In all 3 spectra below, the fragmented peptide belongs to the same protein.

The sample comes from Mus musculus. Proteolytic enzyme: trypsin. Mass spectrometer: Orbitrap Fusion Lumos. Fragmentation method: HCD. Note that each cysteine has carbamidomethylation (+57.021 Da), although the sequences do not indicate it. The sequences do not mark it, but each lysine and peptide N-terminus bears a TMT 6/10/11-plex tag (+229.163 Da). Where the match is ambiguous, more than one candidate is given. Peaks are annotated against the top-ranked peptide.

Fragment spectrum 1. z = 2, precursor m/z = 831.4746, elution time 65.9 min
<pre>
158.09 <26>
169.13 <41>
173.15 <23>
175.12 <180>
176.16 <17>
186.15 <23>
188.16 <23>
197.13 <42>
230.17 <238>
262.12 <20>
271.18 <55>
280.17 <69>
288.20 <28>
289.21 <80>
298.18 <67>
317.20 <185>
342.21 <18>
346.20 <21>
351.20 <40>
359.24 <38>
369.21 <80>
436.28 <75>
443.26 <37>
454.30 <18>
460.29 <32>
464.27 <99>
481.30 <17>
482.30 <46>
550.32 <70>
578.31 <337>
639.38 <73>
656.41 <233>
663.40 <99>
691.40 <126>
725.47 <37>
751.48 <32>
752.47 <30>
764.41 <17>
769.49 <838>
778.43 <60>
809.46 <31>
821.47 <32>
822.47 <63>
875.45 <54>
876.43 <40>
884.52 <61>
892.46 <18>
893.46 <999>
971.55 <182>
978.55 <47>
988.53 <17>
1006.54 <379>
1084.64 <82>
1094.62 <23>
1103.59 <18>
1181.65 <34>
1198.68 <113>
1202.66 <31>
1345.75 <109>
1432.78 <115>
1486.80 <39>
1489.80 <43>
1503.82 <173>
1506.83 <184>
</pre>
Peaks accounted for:
175.12	y1 +R
288.20	y2 +I
359.24	y3 +A
460.29	y4 +T
656.41	y6 +PV
769.49	y7 +I
884.52	y8 +D
971.55	y9 +S
1084.64	y10 +I
1198.68	y11 +N
1345.75	y12 +F
317.20	b1 +S
464.27	b2 +F
578.31	b3 +N
691.40	b4 +I
778.43	b5 +S
893.46	b6 +D
1006.54	b7 +I
1103.59	b8 +P
1202.66	b9 +V
158.09	y1-NH3
271.18	y2-NH3
342.21	y3-NH3
443.26	y4-NH3
639.38	y6-NH3
751.48	y7-H2O
752.47	y7-NH3
1181.65	y11-NH3
875.45	b6-H2O
876.43	b6-NH3
988.53	b7-H2O
289.21	a1
436.28	a2
550.32	a3
663.40	a4
978.55	a7
822.47	p-H2O++
169.13	PV-CO internal
197.13	PV internal
262.12	FN internal
280.17	PVT-H2O internal
298.18	PVT internal
369.21	PVTA internal
482.30	PVTAI internal
230.17	tag ion
Possible peptides: {"SFNISDIPVTAIR": "99%"}

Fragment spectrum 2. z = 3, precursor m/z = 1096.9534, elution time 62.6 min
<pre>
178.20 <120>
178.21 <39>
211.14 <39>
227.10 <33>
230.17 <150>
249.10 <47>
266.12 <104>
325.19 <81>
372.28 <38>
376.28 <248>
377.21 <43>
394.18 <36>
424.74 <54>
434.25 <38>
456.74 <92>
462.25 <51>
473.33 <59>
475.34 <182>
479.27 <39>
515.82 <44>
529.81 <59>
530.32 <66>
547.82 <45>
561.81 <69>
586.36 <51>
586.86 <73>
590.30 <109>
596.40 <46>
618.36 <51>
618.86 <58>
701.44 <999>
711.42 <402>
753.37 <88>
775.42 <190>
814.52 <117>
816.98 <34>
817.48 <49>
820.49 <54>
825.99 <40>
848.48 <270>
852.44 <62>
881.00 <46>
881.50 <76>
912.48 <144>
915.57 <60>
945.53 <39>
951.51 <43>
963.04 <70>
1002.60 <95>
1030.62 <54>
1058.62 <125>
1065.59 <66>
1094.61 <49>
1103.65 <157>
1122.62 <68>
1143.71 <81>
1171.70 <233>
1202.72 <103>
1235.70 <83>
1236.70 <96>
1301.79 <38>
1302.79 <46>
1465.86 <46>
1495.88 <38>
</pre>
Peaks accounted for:
376.28	y1 +K
475.34	y2 +V
701.44	y4 +PE
814.52	y5 +I
915.57	y6 +T
1002.60	y7 +S
1103.65	y8 +T
1202.72	y9 +V
1301.79	y10 +V
377.21	b1 +M(+15.99)
775.42	b5
912.48	b6 +H
456.74	b6++
1122.62	b8 +PL
561.81	b8++
1235.70	b9 +I
618.36	b9++
596.40	b4-CH4SO
711.42	b5-CH4SO
848.48	b6-CH4SO
945.53	b7-CH4SO
1058.62	b8-CH4SO
1171.70	b9-CH4SO
1495.88	b12-CH4SO
211.14	PL internal
227.10	PE internal
266.12	QH internal
325.19	PVQ internal
394.18	QHQ internal
462.25	PVQH internal
590.30	PVQHQ internal
753.37	PVQHQY internal
230.17	tag ion
618.86	b9++ M+1
1236.70	b9 M+1
1302.79	y10 M+1
Possible peptides: {"M(+15.99)IGLDHPLIPVQHQYVVTSTIPEVK": "99%"}

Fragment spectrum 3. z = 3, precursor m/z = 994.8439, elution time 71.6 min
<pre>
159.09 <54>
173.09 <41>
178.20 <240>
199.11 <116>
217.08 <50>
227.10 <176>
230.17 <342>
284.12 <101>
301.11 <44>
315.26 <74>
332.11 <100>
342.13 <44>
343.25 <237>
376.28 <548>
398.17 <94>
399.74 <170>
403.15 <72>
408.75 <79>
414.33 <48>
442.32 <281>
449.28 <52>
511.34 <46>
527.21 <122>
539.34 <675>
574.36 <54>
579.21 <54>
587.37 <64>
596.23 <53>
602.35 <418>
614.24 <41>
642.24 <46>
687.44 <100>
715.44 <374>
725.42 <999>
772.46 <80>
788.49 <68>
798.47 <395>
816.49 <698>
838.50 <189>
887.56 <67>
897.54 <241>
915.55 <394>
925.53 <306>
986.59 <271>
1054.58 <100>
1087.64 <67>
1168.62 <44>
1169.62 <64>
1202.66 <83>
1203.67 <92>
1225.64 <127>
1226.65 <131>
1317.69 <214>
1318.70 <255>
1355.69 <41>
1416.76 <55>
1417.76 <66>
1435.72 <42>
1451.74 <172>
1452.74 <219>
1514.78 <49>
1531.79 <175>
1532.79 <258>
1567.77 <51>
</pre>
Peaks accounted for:
376.28	y1 +K
539.34	y2 +Y
725.42	y3 +W
838.50	y4 +I
925.53	y5 +S
1054.58	y6 +E
1168.62	y7 +N
1225.64	y8 +G
1451.74	y10 +PE
343.25	b1 +L
442.32	b2 +V
602.35	b3 +C
715.44	b4 +L
816.49	b5 +T
915.55	b6 +V
986.59	b7 +A
1087.64	b8 +T
1202.66	b9 +D
1317.69	b10 +D
1416.76	b11 +V
1531.79	b12 +D
798.47	b5-H2O
897.54	b6-H2O
315.26	a1
414.33	a2
574.36	a3
687.44	a4
788.49	a5
887.56	a6
173.09	AT internal
199.11	PE-CO internal
217.08	TD internal
227.10	PE internal
284.12	PEG internal
301.11	EGN internal
332.11	TDD internal
342.13	DPE internal
398.17	PEGN internal
403.15	ATDD internal
527.21	PEGNE internal
614.24	PEGNES internal
159.09	Imm-W
230.17	tag ion
1169.62	y7 M+1
1203.67	b9 M+1
1226.65	y8 M+1
1318.70	b10 M+1
1417.76	b11 M+1
1452.74	y10 M+1
1532.79	b12 M+1
Possible peptides: {"LVCLTVATDDVDPEGNESIWYK": "99%"}

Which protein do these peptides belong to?
Dimethylglycine dehydrogenase, mitochondrial (Dmgdh, Q9DBT9).

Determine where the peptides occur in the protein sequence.
MIGLDHPLIPVQHQYVVTSTIPEVK (251-275), SFNISDIPVTAIR (654-666), LVCLTVATDDVDPEGNESIWYK (765-786).

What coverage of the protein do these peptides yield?
Coverage by residue: 60 of 869 (7%).